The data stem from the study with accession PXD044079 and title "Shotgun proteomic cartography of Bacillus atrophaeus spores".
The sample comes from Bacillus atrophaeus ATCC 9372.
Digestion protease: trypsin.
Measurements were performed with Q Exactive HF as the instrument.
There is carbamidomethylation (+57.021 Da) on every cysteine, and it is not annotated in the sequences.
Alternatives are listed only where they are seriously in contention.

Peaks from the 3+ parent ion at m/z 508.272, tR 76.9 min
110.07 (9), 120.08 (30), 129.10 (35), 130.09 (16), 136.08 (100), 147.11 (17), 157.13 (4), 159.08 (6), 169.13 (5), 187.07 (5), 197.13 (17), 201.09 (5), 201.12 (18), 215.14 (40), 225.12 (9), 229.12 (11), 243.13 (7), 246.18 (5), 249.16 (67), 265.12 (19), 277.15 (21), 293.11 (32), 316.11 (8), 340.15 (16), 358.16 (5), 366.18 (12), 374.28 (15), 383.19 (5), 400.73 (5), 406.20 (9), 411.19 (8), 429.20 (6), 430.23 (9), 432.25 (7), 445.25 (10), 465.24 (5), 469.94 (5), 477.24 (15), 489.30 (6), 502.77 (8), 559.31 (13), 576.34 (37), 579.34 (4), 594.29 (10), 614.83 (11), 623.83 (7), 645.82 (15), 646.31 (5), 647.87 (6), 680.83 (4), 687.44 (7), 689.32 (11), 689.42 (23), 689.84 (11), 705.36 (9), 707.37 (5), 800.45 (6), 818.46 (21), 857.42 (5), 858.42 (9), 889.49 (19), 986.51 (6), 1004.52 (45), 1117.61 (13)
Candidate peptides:
1. LYEIDAELSDKVK (confidence 0.99)
Modifications: none
Elemental formula: C68H111N15O24
Intensity explained: 76%
Organism: Bacillus atrophaeus
Stretches of unproven order: L1-Y2
Interpreted peaks:
  136.08 Imm-Y
  249.16 a2
  1004.52 y9
  215.14 internal EI-CO
  576.34 y5
  129.10 y1-H2O
  293.11 internal YE
  689.42 y6
  277.15 b2
  818.46 y7
  265.12 internal YE-CO
  889.49 y8
  201.12 internal LS
  147.11 y1
  130.09 y1-NH3
  340.15 internal EID-H2O
  374.28 y3
  559.31 y10++
  1117.61 y10
  229.12 internal ID
  614.83 y11-H2O++
  445.25 y8++
  225.12 internal EI-H2O
  430.23 internal SDKV
  406.20 b3
  316.11 internal DAE
  502.77 y9++
  623.83 y11++
  243.13 internal EI
  800.45 y7-H2O
  429.20 internal EIDA
  489.30 y4
  986.51 y9-H2O
  159.08 internal DA-CO
  201.09 internal AE
  246.18 y2
  187.07 internal DA
  400.73 y7-H2O++
  358.16 internal EID